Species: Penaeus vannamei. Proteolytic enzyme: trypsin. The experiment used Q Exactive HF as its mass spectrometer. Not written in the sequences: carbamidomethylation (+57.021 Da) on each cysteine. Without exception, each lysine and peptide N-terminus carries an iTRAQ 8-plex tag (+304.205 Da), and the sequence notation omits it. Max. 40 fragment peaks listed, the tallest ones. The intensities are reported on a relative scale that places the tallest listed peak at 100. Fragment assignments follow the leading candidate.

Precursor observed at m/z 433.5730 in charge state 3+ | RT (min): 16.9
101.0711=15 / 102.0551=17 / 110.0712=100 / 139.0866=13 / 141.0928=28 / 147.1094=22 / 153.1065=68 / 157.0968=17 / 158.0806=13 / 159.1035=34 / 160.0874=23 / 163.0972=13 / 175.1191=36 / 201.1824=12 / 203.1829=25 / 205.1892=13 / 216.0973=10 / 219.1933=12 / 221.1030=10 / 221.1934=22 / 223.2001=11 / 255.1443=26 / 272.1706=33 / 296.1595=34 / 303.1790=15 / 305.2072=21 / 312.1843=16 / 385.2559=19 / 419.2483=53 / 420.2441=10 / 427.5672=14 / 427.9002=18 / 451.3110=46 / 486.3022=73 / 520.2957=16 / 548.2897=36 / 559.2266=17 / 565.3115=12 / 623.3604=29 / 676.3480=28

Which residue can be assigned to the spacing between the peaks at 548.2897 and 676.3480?
Gap 128.0583: glutamine (Q), residue mass 128.0586.

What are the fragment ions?
101.0711 -> Imm-Q, 102.0551 -> Imm-E, 110.0712 -> Imm-H, 175.1191 -> y(1), 255.1443 -> y(2)-NH3, 272.1706 -> y(2), 303.1790 -> y(5)-H2O++, 312.1843 -> y(5)++, 385.2559 -> y(3), 419.2483 -> b(1), 427.5672 -> parent-H2O+++, 427.9002 -> parent-NH3+++, 486.3022 -> y(4), 520.2957 -> a(2), 548.2897 -> b(2), 623.3604 -> y(5), 676.3480 -> b(3)

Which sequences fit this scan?
* NEQHTLPR | 0.99

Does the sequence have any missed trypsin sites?
No missed sites.

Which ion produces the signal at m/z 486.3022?
The ion at m/z 486.3022 is y(4), corresponding to the last 4 residues (TLPR), charge 1+.